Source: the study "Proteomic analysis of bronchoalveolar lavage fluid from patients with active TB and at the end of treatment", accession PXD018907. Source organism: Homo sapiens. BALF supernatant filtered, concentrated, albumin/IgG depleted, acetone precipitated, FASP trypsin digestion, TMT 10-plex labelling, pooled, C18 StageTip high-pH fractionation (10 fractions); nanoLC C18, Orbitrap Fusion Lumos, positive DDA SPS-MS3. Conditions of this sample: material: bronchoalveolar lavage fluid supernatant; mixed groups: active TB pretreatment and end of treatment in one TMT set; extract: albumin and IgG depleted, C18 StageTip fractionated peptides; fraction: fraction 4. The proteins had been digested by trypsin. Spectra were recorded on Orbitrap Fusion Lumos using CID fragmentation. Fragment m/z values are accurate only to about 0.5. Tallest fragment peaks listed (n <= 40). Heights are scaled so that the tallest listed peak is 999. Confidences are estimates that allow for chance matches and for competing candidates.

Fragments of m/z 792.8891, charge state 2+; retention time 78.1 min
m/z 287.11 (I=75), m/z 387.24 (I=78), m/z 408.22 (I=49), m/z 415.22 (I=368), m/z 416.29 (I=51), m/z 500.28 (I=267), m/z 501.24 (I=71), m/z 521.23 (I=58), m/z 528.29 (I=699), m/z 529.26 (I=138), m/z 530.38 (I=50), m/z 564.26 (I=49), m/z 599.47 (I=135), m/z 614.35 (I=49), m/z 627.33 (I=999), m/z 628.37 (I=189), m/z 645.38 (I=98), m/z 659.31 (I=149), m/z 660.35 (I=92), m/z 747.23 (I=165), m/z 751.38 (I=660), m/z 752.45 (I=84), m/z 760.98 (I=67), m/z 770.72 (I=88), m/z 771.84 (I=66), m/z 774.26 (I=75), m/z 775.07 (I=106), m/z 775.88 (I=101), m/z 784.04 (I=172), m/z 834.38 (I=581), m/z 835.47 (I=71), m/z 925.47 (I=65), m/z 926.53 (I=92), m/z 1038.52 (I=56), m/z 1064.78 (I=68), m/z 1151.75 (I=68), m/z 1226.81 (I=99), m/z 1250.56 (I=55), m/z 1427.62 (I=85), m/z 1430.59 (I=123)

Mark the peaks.
751.38 [y6], 1226.81 [y10], 834.38 [b5], 1038.52 [b7], 1151.75 [b8], 1250.56 [b9], 784.04 [precursor-H2O++], 752.45 [y6 M+1], 835.47 [b5 M+1]

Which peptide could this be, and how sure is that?
(tmt)-EC(cam)SLDFGLVC(cam)R (99%)

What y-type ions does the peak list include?
y6 and y10.